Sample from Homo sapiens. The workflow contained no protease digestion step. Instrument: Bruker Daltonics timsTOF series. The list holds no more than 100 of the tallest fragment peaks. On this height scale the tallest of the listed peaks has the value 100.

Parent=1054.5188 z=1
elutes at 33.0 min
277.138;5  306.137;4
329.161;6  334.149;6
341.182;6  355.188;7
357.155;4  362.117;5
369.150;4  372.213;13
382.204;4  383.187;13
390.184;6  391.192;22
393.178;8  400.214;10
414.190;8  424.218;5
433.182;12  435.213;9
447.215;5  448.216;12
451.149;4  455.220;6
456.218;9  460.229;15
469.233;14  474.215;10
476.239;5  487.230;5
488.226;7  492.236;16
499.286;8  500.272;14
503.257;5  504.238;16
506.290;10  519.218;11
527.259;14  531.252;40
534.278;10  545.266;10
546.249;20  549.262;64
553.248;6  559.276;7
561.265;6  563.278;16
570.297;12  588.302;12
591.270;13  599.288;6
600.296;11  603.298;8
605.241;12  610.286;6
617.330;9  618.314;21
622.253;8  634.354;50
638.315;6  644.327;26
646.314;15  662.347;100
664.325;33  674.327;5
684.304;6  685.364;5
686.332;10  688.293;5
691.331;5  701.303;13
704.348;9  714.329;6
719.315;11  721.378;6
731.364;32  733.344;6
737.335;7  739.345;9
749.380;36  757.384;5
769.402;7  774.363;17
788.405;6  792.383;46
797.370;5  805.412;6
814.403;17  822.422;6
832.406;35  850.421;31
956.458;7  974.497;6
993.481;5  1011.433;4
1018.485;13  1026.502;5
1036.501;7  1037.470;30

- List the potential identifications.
    YVQTGISTW, 99%

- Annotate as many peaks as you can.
  306.137: y2, 391.192: b3, 393.178: y3, 400.214: int(QTGI), 492.236: b4, 531.252: b5-H2O, 545.266: y5-H2O, 549.262: b5, 563.278: y5, 634.354: a6, 644.327: b6-H2O, 646.314: y6-H2O, 662.347: b6, 664.325: y6, 721.378: a7, 731.364: b7-H2O, 749.380: b7, 774.363: y7-H2O, 792.383: y7, 822.422: a8, 832.406: b8-H2O, 850.421: b8, 1036.501: prec-H2O, 1037.470: prec-NH3

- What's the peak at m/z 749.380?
  Peak m/z 749.380 -> b7: the first 7 residues (YVQTGIS), charge 1+.